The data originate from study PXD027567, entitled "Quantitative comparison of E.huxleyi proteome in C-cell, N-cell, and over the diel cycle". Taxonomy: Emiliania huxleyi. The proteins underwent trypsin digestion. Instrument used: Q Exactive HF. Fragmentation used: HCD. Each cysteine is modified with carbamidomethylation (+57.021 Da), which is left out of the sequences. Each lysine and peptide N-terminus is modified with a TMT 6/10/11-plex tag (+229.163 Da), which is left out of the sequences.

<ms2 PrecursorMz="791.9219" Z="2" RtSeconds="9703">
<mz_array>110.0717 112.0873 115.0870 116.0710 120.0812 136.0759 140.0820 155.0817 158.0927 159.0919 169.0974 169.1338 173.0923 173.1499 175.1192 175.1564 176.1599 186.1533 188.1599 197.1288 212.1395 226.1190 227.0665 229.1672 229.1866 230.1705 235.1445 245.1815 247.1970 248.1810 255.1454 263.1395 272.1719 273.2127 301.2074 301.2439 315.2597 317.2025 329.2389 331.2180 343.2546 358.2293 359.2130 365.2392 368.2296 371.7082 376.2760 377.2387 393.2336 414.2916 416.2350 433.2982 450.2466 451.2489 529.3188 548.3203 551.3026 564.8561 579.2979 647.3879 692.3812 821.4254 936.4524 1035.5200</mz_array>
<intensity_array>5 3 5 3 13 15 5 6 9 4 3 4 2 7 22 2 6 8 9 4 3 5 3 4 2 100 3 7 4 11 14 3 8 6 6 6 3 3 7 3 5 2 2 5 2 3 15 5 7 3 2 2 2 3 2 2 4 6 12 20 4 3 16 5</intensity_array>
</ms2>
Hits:
- YGEIEDVYLPR (prob. 0.99)
Mods: only the fixed ones
Chemical formula: C70[13C]4H112N15[15N]O22
Calculated monoisotopic mass: 1581.8242 Da
Precursor error: +3.2 ppm
Source protein: RRM domain-containing protein (EMIHUDRAFT_72362, R1FDM7)
Species: Emiliania huxleyi
Order taken from the database: G2-E3, Y8-L9
Fragment annotation:
mz,ion
112.0873,imm. R-NH3
136.0759,imm. Y
158.0927,y_1-NH3
175.1192,y_1
230.1705,intact tag
255.1454,y_2-NH3
272.1719,y_2
365.2392,a_1
368.2296,y_3-NH3
393.2336,b_1
548.3203,y_4
551.3026,a_3
579.2979,b_3
647.3879,y_5
692.3812,b_4
821.4254,b_5
936.4524,b_6
1035.5200,b_7